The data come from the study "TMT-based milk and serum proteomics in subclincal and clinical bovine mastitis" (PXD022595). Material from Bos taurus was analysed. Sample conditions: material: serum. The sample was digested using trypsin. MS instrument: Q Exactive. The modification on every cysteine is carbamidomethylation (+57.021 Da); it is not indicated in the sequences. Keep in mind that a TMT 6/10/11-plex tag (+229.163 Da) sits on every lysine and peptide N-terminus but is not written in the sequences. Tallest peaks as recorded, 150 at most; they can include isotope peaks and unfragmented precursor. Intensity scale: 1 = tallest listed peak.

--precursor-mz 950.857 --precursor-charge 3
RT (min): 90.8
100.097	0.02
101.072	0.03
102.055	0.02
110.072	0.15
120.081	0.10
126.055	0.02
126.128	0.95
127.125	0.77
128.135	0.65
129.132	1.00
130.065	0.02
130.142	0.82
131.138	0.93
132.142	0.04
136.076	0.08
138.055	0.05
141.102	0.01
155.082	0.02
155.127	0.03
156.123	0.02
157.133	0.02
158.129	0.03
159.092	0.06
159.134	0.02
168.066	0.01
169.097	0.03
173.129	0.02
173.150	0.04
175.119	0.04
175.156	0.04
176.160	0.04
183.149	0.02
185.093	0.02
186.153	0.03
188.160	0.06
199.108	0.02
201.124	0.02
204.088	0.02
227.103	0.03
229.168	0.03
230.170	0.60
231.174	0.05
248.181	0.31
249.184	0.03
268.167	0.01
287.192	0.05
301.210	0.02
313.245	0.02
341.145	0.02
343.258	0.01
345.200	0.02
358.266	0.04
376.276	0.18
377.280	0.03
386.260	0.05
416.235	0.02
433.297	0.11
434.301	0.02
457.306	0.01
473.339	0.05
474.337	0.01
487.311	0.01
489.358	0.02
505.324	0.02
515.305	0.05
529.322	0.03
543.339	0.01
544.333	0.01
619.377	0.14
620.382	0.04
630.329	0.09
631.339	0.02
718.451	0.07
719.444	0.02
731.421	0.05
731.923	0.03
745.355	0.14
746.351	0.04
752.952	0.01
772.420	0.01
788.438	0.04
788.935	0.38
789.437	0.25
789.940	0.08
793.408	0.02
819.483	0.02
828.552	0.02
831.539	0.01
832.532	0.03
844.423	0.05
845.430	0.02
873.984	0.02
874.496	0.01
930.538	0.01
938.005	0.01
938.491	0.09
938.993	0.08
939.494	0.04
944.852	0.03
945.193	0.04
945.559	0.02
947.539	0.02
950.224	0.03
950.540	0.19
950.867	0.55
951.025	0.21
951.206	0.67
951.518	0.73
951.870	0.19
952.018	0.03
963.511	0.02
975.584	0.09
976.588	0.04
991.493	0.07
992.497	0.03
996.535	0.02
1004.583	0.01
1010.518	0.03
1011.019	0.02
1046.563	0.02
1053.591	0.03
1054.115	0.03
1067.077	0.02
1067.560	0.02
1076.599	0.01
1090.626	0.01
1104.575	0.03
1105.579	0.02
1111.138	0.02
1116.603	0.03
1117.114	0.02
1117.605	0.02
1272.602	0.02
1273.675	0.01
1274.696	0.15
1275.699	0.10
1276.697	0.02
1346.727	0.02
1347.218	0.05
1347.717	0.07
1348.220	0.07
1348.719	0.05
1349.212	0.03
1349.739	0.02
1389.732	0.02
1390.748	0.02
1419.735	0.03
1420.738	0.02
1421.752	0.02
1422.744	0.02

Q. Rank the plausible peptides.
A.
  GVEDDVFIKDPSDGSIVWGK (prob. 99%)

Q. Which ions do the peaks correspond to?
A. 102.055: imm(E); 120.081: imm(F); 126.128: tag reporter; 127.125: tag reporter; 128.135: tag reporter; 129.132: tag reporter; 130.142: tag reporter; 131.138: tag reporter; 132.142: tag reporter 13C; 159.092: imm(W); 173.129: SI-CO internal; 185.093: PS internal; 201.124: SI internal; 230.170: tag ion; 231.174: tag ion 13C; 287.192: b(1); 358.266: a(2); 376.276: y(1); 377.280: y(1) 13C; 386.260: b(2); 433.297: y(2); 434.301: y(2) 13C; 487.311: a(3); 515.305: b(3); 619.377: y(3); 620.382: y(3) 13C; 630.329: b(4); 718.451: y(4); 731.421: b(9)++; 731.923: b(9)++ 13C; 745.355: b(5); 788.935: b(10)++; 789.437: b(10)++ 13C; 789.940: b(10)++ 13C2; 831.539: y(5); 844.423: b(6); 845.430: b(6) 13C; 873.984: y(12)++; 930.538: y(13)++; 938.491: b(13)++; 938.993: b(13)++ 13C; 939.494: b(13)++ 13C2; 944.852: parent-H2O+++; 945.193: parent-H2O+++ 13C; 975.584: y(7); 976.588: y(7) 13C; 991.493: b(7); 992.497: b(7) 13C; 1010.518: b(15)++; 1011.019: b(15)++ 13C; 1053.591: y(15)++; 1067.077: b(16)++; 1090.626: y(8); 1104.575: b(8); 1105.579: b(8) 13C; 1116.603: b(17)++; 1117.114: b(17)++ 13C; 1117.605: b(17)++ 13C2; 1273.675: y(19)-H2O++; 1274.696: y(10); 1275.699: y(10) 13C; 1276.697: y(10) 13C2; 1389.732: y(11)

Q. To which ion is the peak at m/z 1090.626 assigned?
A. Peak m/z 1090.626 -> y(8): the last 8 residues (DGSIVWGK), charge 1+.

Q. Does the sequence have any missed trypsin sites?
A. Total missed: 1 (after K9).